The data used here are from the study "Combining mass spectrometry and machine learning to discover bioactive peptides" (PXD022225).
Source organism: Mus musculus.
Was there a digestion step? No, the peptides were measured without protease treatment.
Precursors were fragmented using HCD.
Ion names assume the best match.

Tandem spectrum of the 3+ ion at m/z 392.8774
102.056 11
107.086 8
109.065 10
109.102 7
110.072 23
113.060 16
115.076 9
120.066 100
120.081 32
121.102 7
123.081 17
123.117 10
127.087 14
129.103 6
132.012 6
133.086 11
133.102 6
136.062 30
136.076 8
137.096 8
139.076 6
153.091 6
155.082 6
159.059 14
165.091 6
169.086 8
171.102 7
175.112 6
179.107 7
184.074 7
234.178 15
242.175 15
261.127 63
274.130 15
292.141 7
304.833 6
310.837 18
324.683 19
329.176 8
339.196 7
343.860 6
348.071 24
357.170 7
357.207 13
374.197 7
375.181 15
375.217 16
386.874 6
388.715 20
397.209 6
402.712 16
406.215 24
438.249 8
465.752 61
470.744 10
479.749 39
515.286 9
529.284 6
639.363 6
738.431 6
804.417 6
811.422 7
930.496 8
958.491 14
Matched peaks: y1 +T at 120.066; b2 +GP at 155.082; b3 +H at 292.141; b6^2 +SLR at 324.683; b7 +Y at 811.422; b7^2 at 406.215; b8 +F at 958.491; b8^2 at 479.749; b9^2 +V at 529.284; y1-H2O at 102.056; b3-H2O at 274.130; b7-H2O^2 at 397.209; b8-H2O^2 at 470.744; a2 at 127.087; a8 at 930.496; p-H2O^3 at 386.874; imm H at 110.072; imm F at 120.081; imm Y at 136.076
Candidates, best first: {"GPHSLRYFVT": 0.99}
PTMs: none
Chemical formula: C55H81N15O14
Precursor error: +1.4 ppm
Bonds covered: 6 of 9
Order taken from the database: G1-P2, S4-R6